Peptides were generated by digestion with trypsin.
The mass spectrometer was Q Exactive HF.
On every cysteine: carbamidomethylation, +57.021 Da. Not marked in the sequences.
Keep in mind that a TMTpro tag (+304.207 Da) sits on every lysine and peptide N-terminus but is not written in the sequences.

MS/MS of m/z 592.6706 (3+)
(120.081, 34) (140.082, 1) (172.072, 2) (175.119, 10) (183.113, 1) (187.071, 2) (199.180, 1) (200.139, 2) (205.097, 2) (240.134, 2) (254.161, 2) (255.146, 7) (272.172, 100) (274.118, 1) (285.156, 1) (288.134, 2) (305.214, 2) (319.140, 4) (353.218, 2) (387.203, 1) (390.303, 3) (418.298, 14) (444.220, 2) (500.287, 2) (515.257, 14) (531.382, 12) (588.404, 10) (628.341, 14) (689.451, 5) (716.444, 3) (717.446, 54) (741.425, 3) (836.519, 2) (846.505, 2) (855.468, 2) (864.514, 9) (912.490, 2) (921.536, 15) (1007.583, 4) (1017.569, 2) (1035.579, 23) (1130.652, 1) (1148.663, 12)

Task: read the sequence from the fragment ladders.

From precursor m/z 592.6706 and charge 3+, the neutral mass comes to 1774.990 Da.

The y series goes from the C-terminus, and its starting value is water plus a proton (19.018):
y1 175.119: +156.101 = R
y2 272.172: +97.053 = P
y3 387.203: +115.031 = D
y4 444.220: +57.017 = G
y5 515.257: +71.037 = A
y6 628.341: +113.084 = L/I
y7 741.425: +113.084 = L/I
y8 855.468: +114.043 = N
y9 912.490: +57.022 = G
Subtract the last y ion from the whole peptide (MH+): 863.51 = an open gap

Starting from a proton (1.007), the b series reads from the N-terminus:
b1 418.298: +417.291 = L/I with the terminal +304.21
b2 531.382: +113.084 = L/I
b3 588.404: +57.022 = G
b4 717.446: +129.042 = E
b5 864.514: +147.068 = F
b6 921.536: +57.022 = G
b7 1035.579: +114.043 = N
b8 1148.663: +113.084 = L/I

The sequence assigned to this spectrum is ILGEFGNLIAGDPR, and its computed mass is 1774.990 Da. Caveat: nothing in these steps tells L from I.

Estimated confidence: 99%
Ions assigned: 272.172: y2 | 717.446: b4 | 120.081: imm F | 1035.579: b7 | 921.536: b6 | 418.298: b1 | 628.341: y6 | 515.257: y5 | 531.382: b2 | 1148.663: b8 | 588.404: b3 | 175.119: y1 | 864.514: b5 | 255.146: y2-NH3 | 689.451: a4 | 319.140: int FGN | 1007.583: a7 | 741.425: y7 | 390.303: a1 | 172.072: int GN | 912.490: y9 | 205.097: int FG | 187.071: int GE | 444.220: y4 | 836.519: a5 | 254.161: y2-H2O | 855.468: y8 | 846.505: b5-H2O | 1017.569: b7-H2O | 305.214: whole tag | 285.156: int GNL | 387.203: y3 | 1130.652: b8-H2O